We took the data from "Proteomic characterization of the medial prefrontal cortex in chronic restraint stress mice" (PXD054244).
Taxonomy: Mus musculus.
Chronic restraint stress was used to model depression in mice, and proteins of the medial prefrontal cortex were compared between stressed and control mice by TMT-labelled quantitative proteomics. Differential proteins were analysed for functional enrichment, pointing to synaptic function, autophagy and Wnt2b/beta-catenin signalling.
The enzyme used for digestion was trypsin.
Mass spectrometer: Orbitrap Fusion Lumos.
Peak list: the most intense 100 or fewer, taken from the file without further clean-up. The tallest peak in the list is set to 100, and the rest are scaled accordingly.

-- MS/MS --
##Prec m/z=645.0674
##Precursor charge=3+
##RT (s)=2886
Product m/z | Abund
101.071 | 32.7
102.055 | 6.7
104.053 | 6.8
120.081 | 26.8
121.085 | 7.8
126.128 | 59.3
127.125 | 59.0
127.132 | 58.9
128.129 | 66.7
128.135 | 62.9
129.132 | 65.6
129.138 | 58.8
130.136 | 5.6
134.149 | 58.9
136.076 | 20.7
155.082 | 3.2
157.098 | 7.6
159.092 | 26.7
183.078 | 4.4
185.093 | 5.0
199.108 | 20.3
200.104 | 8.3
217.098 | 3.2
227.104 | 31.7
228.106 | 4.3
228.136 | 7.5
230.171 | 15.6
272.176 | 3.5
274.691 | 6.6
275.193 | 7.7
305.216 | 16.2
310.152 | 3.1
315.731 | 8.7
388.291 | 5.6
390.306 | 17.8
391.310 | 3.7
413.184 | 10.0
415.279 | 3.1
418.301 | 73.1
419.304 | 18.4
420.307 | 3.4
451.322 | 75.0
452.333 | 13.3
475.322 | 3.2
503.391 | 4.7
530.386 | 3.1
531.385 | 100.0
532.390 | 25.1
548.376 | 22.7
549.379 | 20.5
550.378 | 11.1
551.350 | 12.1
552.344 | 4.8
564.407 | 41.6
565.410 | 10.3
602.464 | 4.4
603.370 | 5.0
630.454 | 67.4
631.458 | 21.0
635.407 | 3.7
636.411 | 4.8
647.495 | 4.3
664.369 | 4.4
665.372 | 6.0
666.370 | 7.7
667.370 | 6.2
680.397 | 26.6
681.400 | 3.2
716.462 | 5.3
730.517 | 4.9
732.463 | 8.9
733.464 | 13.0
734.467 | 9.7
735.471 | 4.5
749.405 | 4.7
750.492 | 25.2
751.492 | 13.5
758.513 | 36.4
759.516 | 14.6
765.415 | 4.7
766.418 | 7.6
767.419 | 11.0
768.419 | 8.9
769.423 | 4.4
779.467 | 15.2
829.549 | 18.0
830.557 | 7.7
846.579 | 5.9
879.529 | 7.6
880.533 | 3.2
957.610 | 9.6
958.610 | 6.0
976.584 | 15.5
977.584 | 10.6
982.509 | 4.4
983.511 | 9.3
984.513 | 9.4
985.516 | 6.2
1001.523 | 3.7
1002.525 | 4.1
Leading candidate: [+304.2071]-IIVQAQPEWLK[+304.2071]
Estimated probability: 99%
Molecular formula: C79[13C]14H151N17[15N]4O22; Precursor mass error: +5.7 ppm; Share of listed intensity explained: 76%; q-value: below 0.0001; Protein match: Contactin-2 (Cntn2, Q61330); Protein positions: 323-333; Measured neutral mass: 1932.180 Da
What each peak is: 101.071: Imm-Q | 102.055: Imm-E | 126.128: reporter ion | 127.125: reporter ion | 127.132: reporter ion | 128.129: reporter ion | 128.135: reporter ion | 129.132: reporter ion | 129.138: reporter ion | 130.136: reporter ion | 134.149: reporter ion | 159.092: Imm-W | 199.108: internal-PE-CO | 200.104: internal-QA | 227.104: internal-PE | 228.106: internal-PE 13C | 228.136: internal-VQ | 305.216: intact tag | 390.306: a1 | 391.310: a1 13C | 413.184: internal-PEW | 418.301: b1 | 419.304: b1 13C | 420.307: b1 13C2 | 451.322: y1 | 503.391: a2 | 531.385: b2 | 532.390: b2 13C | 564.407: y2 | 565.410: y2 13C | 602.464: a3 | 630.454: b3 | 631.458: b3 13C | 730.517: a4 | 733.464: y3-NH3 | 734.467: y3-NH3 13C | 735.471: y3-NH3 13C2 | 750.492: y3 | 751.492: y3 13C | 758.513: b4 | 759.516: b4 13C | 829.549: b5 | 830.557: b5 13C | 879.529: y4 | 880.533: y4 13C | 957.610: b6 | 958.610: b6 13C | 976.584: y5 | 977.584: y5 13C